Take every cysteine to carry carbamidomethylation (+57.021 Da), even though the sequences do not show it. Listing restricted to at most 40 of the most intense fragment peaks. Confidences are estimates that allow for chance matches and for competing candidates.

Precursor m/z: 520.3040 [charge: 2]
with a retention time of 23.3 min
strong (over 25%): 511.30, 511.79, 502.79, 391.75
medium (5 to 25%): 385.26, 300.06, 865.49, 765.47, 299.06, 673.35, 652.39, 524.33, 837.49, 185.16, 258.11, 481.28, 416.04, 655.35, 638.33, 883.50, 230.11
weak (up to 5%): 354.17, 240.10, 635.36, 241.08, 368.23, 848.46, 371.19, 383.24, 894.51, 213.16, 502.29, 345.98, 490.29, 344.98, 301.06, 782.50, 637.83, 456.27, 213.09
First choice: QELQRPLR [0.99]
Elemental formula: C44H78N16O13
Mass error: +0.0 ppm
Intensity explained: 71%
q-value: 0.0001
Taxon: Chaetomium thermophilum
Peak identities: 230.11 -> a2, 240.10 -> b2-18, 241.08 -> b2-17, 258.11 -> b2, 354.17 -> b3-17, 368.23 -> y3-17, 371.19 -> b3, 383.24 -> y6-17^2+, 385.26 -> y3, 391.75 -> y6^2+, 456.27 -> y7^2+, 511.30 -> parent-18^2+, 511.79 -> parent-17^2+, 524.33 -> y4-17, 638.33 -> b5-17, 652.39 -> y5-17, 655.35 -> b5, 765.47 -> y6-17, 782.50 -> y6, 837.49 -> a7, 848.46 -> b7-17, 865.49 -> b7, 894.51 -> y7-17

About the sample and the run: Organism of origin: Thermochaetoides thermophila. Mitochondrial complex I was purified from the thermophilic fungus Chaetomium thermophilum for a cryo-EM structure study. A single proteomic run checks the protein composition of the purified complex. Sample conditions: material: purified mitochondrial complex I. The digestion used trypsin. The instrument in this experiment was Orbitrap Fusion Lumos; ions were fragmented by HCD.